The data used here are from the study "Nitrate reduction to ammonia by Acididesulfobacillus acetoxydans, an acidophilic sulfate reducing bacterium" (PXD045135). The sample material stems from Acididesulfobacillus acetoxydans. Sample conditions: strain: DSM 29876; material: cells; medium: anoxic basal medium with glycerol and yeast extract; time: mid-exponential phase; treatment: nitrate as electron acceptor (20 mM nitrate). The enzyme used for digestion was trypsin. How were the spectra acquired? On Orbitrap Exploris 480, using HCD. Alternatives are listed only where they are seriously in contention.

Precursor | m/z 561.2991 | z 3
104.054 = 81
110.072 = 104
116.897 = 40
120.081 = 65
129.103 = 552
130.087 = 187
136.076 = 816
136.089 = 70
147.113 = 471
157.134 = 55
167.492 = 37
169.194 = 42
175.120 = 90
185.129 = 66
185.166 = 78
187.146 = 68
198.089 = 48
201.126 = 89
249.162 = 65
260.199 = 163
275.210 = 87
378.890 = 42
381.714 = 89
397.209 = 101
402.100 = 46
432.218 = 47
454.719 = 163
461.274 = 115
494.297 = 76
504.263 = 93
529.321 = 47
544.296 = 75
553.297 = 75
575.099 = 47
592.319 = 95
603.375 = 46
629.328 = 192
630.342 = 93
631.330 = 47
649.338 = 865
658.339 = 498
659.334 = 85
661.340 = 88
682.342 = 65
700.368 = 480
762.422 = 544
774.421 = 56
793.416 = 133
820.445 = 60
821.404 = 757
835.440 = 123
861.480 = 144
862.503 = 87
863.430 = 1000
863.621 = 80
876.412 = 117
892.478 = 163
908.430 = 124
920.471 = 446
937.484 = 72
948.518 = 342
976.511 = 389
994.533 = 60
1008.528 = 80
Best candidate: LREAGMYVIGMGEKK - secure
Modifications: none
Elemental formula: C73H124N20O21S2
Theoretical neutral mass: 1680.8691 Da
Error: +3.8 ppm
Intensity explained: 53%
Protein match: Maebl (DEACI_1944, A0A8S0WQ07)
Position in protein: 111-125
Observed mass: 1680.875 Da
Fragment assignments: 104.054: Imm-M | 129.103: y1-H2O | 130.087: y1-NH3 | 136.076: Imm-Y | 147.113: y1 | 275.210: y2 | 381.714: y7++ | 461.274: y4 | 504.263: y9-NH3++ | 592.319: y5 | 630.342: a6 | 631.330: y6-H2O | 649.338: y6 | 658.339: b6 | 762.422: y7 | 821.404: b7 | 861.480: y8 | 892.478: a8 | 920.471: b8
Apparently also in the isolation window: RETLEAYIK/2 at m/z 561.82, with 260.199: y2 | 494.297: y4 | 629.328: b5 | 700.368: b6 | 863.430: b7 | 976.511: b8